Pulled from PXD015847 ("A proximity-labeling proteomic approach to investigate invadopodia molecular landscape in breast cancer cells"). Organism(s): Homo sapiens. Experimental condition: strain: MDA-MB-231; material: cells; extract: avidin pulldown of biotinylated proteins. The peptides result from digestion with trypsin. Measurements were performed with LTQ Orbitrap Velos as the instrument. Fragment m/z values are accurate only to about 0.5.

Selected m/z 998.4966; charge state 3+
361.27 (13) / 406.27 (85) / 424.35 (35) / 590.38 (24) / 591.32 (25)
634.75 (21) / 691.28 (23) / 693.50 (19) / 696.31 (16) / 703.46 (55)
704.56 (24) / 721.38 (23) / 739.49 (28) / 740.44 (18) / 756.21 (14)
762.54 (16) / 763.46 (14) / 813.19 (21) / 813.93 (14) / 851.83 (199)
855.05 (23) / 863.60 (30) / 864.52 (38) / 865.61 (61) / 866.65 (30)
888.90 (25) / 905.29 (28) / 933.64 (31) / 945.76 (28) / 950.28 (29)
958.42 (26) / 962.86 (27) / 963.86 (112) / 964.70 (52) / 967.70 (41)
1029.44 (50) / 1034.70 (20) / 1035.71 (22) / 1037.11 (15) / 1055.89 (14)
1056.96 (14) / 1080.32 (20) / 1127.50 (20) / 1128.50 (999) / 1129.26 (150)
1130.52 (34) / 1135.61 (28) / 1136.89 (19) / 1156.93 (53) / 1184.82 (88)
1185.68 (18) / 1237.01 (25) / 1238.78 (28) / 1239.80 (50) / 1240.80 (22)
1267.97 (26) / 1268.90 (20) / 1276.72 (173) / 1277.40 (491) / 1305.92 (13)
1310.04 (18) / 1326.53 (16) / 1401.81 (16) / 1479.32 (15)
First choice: E[+57.0215]PSAPSIPTPAYQSSPAGGHAPTPPTPAPR (very low, 20%); [+57.0215]-EPSAPSIPTPAYQSSPAGGHAPTPPTPAPR (very low, 15%)
Observed mass: 2992.468 Da
Fragment assignments (first sequence):
361.27 (13) none / 406.27 (85) none / 424.35 (35) none / 590.38 (24) none / 591.32 (25) none
634.75 (21) none / 691.28 (23) none / 693.50 (19) none / 696.31 (16) none / 703.46 (55) y15-H2O^2+
704.56 (24) none / 721.38 (23) b7-H2O / 739.49 (28) b7 / 740.44 (18) none / 756.21 (14) none
762.54 (16) none / 763.46 (14) none / 813.19 (21) none / 813.93 (14) none / 851.83 (199) y26^3+
855.05 (23) none / 863.60 (30) y18^2+ / 864.52 (38) none / 865.61 (61) none / 866.65 (30) none
888.90 (25) none / 905.29 (28) none / 933.64 (31) y9 / 945.76 (28) none / 950.28 (29) none
958.42 (26) none / 962.86 (27) none / 963.86 (112) none / 964.70 (52) none / 967.70 (41) none
1029.44 (50) none / 1034.70 (20) none / 1035.71 (22) none / 1037.11 (15) none / 1055.89 (14) none
1056.96 (14) none / 1080.32 (20) none / 1127.50 (20) none / 1128.50 (999) y23^2+ / 1129.26 (150) none
1130.52 (34) none / 1135.61 (28) none / 1136.89 (19) none / 1156.93 (53) none / 1184.82 (88) y24^2+
1185.68 (18) none / 1237.01 (25) none / 1238.78 (28) none / 1239.80 (50) none / 1240.80 (22) none
1267.97 (26) none / 1268.90 (20) none / 1276.72 (173) y26^2+ / 1277.40 (491) none / 1305.92 (13) none
1310.04 (18) none / 1326.53 (16) none / 1401.81 (16) none / 1479.32 (15) none